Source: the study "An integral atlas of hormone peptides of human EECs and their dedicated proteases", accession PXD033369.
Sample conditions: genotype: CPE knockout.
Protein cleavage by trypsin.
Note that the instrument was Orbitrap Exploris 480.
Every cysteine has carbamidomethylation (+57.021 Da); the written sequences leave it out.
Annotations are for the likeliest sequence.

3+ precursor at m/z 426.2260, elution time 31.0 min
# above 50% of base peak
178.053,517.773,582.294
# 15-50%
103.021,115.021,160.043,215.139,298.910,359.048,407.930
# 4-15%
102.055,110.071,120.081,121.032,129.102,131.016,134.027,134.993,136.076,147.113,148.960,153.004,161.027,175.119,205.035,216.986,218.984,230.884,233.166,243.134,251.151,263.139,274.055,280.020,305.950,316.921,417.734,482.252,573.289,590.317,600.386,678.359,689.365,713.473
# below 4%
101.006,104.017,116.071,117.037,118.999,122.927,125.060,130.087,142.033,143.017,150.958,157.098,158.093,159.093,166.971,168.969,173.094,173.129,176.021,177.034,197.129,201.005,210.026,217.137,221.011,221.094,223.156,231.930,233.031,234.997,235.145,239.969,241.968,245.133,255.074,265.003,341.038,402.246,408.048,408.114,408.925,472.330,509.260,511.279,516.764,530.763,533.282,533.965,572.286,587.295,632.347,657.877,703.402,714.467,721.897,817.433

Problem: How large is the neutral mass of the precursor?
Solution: 1275.656 Da [(m/z − 1.00728) × 3].

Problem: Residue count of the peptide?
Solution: 10 residues.

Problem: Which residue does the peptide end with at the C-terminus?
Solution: Arginine [R].

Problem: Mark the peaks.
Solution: 102.055 (imm(E)) | 120.081 (imm(F)) | 158.093 (y1-NH3) | 175.119 (y1) | 215.139 (a2) | 243.134 (b2) | 402.246 (y3) | 417.734 (y6++) | 482.252 (y7++) | 509.260 (y8-NH3++) | 517.773 (y8++) | 573.289 (y9-H2O++) | 582.294 (y9++) | 678.359 (y5) | 817.433 (y6-NH3)

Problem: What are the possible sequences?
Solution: LEAERFENLR, firm, 99%

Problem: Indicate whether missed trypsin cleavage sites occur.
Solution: 1 altogether: after R5.

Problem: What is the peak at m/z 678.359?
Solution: mz=678.359; ion=y5; description=the last 5 residues (FENLR), charge 1+